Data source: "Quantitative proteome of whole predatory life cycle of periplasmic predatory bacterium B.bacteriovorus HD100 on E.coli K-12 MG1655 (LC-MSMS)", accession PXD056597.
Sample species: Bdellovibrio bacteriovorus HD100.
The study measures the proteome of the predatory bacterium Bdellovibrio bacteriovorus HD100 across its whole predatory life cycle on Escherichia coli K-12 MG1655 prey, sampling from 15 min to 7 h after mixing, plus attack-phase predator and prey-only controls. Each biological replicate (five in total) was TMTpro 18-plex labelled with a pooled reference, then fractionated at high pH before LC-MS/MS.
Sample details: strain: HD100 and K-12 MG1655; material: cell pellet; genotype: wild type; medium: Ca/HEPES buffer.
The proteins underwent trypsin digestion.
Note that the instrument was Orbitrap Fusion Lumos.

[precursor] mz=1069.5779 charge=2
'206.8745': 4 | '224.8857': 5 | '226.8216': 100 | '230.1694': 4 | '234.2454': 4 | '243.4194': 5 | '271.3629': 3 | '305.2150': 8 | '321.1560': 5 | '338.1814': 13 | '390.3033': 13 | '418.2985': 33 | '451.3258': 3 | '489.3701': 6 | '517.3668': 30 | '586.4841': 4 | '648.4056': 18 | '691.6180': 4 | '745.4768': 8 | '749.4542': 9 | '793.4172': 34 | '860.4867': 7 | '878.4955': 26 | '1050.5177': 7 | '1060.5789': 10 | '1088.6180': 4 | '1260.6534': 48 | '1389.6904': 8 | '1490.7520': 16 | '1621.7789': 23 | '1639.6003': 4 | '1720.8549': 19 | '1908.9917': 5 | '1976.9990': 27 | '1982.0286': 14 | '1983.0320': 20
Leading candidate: [TMTpro]-LVMTEPLAADNIVEYR
Confidence in the match: confident, 99%
Molecular formula: C89[13C]7H157N21[15N]2O29S; Precursor mass error: -0.1 ppm; Matched intensity: 61%; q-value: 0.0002; Protein: Polyketide cyclase (Bd3674, Q6MH82)
Ions assigned: cleaved tag 305.2150 | y2-NH3 321.1560 | y2 338.1814 | a1 390.3033 | b1 418.2985 | a2 489.3701 | b2 517.3668 | b3 648.4056 | b4 749.4542 | y6 793.4172 | b5-H2O 860.4867 | b5 878.4955 | y9 1050.5177 | precursor-H2O²⁺ 1060.5789 | y11 1260.6534 | y12 1389.6904 | y13 1490.7520 | y14 1621.7789 | y15 1720.8549